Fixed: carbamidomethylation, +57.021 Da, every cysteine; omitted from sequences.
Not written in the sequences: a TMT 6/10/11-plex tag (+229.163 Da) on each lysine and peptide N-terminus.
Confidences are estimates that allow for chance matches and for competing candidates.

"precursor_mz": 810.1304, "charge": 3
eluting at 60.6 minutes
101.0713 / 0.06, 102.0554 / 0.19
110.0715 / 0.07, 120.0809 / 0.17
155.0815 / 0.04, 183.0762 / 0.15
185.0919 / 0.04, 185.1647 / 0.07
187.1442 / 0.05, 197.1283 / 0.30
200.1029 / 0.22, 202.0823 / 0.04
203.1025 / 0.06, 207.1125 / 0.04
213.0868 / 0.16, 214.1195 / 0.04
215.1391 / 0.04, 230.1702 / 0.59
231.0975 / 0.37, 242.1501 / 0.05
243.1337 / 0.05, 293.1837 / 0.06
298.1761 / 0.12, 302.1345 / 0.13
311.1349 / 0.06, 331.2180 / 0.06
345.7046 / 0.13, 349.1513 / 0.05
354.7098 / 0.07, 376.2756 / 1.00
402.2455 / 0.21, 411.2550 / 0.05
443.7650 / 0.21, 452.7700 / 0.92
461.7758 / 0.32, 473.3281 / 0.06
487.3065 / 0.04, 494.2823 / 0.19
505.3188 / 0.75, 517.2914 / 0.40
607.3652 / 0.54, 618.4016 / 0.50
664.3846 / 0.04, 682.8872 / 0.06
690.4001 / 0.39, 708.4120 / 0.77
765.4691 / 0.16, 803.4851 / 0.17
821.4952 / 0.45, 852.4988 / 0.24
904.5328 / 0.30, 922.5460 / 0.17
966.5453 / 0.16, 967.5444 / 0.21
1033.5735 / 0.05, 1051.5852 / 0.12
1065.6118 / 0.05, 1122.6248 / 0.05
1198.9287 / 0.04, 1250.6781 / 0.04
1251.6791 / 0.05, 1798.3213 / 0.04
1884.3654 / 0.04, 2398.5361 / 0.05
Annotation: 376.2756 = y1 +K, 505.3188 = y2 +E, 618.4016 = y3 +L, 765.4691 = y4 +F, 852.4988 = y5 +S, 966.5453 = y6 +N, 1065.6118 = y7 +V, 331.2180 = b1 +T, 494.2823 = b2 +Y, 607.3652 = b3 +L, 708.4120 = b4 +T, 821.4952 = b5 +I, 922.5460 = b6 +T, 1051.5852 = b7 +E, 1122.6248 = b8 +A, 1250.6781 = b9 +Q, 487.3065 = y2-18, 690.4001 = b4-18, 803.4851 = b5-18, 904.5328 = b6-18, 1033.5735 = b7-18, 187.1442 = int. LT-28, 197.1283 = int. LT-18, 200.1029 = int. AQ, 202.0823 = int. NS, 203.1025 = int. TE-28, 213.0868 = int. TE-18, 214.1195 = int. VN, 215.1391 = int. LT, 231.0975 = int. TE, 242.1501 = int. QL, 243.1337 = int. LE, 302.1345 = int. TEA, 349.1513 = int. NSF, 101.0713 = imm. Q, 102.0554 = imm. E, 120.0809 = imm. F, 230.1702 = tag ion, 1251.6791 = b9 M+1
ID: TYLTITEAQLVNSFLEK - 99%
Mods: only the fixed ones | Elemental formula: C106[13C]8H184N22[15N]2O33 | Theoretical neutral mass: 2427.3667 Da | Backbone bonds with an ion: 16 of 16 | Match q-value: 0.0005 | Protein's organism: Mus musculus | Order not shown by the fragments: none

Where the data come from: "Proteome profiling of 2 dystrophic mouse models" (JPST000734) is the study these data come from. The sample comes from Mus musculus. Proteins were digested with trypsin. Instrument used: Q Exactive. Fragmentation used: HCD.